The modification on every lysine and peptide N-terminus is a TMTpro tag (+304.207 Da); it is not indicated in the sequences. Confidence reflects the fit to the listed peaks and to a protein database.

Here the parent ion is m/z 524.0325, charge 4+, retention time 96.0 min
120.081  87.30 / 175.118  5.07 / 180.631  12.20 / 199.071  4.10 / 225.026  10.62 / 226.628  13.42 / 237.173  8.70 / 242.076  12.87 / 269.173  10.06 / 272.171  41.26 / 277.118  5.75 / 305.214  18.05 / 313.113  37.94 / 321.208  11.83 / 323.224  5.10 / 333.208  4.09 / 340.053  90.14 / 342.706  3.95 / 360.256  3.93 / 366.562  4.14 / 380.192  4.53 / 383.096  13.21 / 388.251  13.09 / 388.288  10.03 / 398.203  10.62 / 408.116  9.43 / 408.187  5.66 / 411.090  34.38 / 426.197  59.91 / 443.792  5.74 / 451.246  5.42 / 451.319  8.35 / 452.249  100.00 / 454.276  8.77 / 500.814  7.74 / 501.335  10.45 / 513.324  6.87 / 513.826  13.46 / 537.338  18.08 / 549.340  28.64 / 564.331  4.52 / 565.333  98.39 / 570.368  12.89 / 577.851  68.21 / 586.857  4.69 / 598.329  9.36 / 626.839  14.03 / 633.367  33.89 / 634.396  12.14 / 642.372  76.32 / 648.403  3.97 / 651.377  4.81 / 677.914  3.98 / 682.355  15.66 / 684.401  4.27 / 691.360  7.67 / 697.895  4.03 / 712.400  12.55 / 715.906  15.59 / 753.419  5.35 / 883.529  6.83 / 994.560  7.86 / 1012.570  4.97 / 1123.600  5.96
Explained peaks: 175.12 = y1; 272.17 = y2; 598.33 = y7^2+; 626.84 = y8^2+; 691.36 = y9^2+; 452.25 = b1; 565.33 = b2; 712.40 = b3; 454.28 = y4-H3PO4; 443.79 = y5-H3PO4^2+; 500.81 = y6-H3PO4^2+; 549.34 = y7-H3PO4^2+; 577.85 = y8-H3PO4^2+; 642.37 = y9-H3PO4^2+; 682.36 = y9-H2O^2+; 715.91 = y10-H3PO4^2+; 501.34 = b2-CH4SO; 648.40 = b3-CH4SO; 537.34 = a2; 684.40 = a3; 277.12 = int(FE); 120.08 = imm(F); 305.21 = intact tag
Peptide: M(+15.99)IFEGPNKLS(+79.97)PR (fairly high)
Modified residues: oxidation on M1 and phosphorylation on S10
Calculated monoisotopic mass: 2092.1037 Da
Share of listed intensity explained: 55%
Backbone bonds with an ion: 7 of 11
Stretches of unproven order: P6-S10

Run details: Phosphoproteomics runs (pSer/pThr/pTyr) of TMT-labelled multiplexed samples, acquired in several TMT batches, each fractionated before LC-MS. Recorded for this sample: fraction: 1. Peptides were produced with trypsin as the protease. Fragmentation was carried out by HCD.